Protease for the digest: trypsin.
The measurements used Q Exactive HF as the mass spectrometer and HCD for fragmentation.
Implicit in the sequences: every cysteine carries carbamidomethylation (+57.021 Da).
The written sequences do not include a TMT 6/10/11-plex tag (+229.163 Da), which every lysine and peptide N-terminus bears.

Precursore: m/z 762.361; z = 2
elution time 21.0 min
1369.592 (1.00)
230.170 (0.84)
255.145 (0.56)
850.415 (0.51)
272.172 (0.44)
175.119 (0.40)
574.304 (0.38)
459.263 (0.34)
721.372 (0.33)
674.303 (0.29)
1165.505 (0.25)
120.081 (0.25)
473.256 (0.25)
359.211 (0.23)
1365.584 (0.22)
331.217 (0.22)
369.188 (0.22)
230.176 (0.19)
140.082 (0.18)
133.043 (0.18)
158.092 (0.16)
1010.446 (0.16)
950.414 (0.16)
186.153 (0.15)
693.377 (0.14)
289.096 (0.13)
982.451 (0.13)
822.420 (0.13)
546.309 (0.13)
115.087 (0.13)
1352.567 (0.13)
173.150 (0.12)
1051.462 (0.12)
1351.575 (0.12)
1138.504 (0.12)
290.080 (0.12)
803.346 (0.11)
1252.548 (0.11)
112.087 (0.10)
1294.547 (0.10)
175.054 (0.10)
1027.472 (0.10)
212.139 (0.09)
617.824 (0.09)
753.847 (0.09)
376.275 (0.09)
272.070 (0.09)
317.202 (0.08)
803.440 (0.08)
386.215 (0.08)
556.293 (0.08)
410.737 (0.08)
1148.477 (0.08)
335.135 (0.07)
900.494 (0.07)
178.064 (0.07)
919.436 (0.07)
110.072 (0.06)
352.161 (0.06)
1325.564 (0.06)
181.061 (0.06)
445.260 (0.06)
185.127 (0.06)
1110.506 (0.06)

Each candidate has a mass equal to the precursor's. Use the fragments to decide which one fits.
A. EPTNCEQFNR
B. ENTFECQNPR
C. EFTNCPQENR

Best fit: B

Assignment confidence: 99%
Peak assignments: [(175.119, "y1"), (272.172, "y2"), (386.215, "y3"), (674.303, "y5"), (803.346, "y6"), (950.414, "y7"), (1051.462, "y8"), (1165.505, "y9"), (359.211, "b1"), (473.256, "b2"), (574.304, "b3"), (721.372, "b4"), (850.415, "b5"), (1010.446, "b6"), (1138.504, "b7"), (1252.548, "b8"), (158.092, "y1-NH3"), (255.145, "y2-NH3"), (369.188, "y3-NH3"), (1148.477, "y9-NH3"), (556.293, "b3-H2O"), (331.217, "a1"), (445.260, "a2"), (546.309, "a3"), (693.377, "a4"), (822.420, "a5"), (982.451, "a6"), (1110.506, "a7"), (753.847, "parent-NH3++"), (272.070, "internal EC-H2O"), (289.096, "internal CQ"), (290.080, "internal EC"), (112.087, "imm R-NH3"), (120.081, "imm F"), (133.043, "imm C(cam)"), (230.170, "intact tag")]